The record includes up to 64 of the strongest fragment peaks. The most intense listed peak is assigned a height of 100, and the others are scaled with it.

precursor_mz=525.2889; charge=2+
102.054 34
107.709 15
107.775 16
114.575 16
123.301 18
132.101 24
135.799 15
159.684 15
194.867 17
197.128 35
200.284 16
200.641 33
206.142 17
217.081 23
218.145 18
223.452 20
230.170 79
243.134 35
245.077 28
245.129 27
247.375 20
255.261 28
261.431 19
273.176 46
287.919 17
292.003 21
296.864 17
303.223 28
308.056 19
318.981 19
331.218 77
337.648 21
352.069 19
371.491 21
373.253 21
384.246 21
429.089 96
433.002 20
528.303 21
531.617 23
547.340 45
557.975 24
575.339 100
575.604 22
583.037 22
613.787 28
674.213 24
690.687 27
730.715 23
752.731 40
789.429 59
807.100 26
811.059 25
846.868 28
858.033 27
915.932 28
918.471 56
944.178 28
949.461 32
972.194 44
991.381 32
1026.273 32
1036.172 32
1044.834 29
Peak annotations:
y1 +I 132.101
b1 +[TMT6plex]-T 331.218
b3 +PF 575.339
b5 +VD 789.429
b6 +E 918.471
y2-H2O 243.134
a1 303.223
a3 547.340
immonium E 102.054
tag ion 230.170
Ranked matches:
- [TMT6plex]-TPFVDEI: about even, 55%
- [TMT6plex]-TPFVDEL: about even, 40%
The sequence fits with Ile and with Leu.
Measured neutral mass: 1048.563 Da

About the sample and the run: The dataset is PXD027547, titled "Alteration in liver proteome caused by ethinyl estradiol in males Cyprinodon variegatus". The biological material was derived from Cyprinodon variegatus. Conditions of this sample: run type: fraction series; material: liver; sex: male; TMT mix: 5 ethinyl estradiol 100 ng/L pools and 5 solvent control (DMSO) pools; time: 7 days exposure. Cleaved with trypsin. The experiment used LTQ Orbitrap Elite as its mass spectrometer.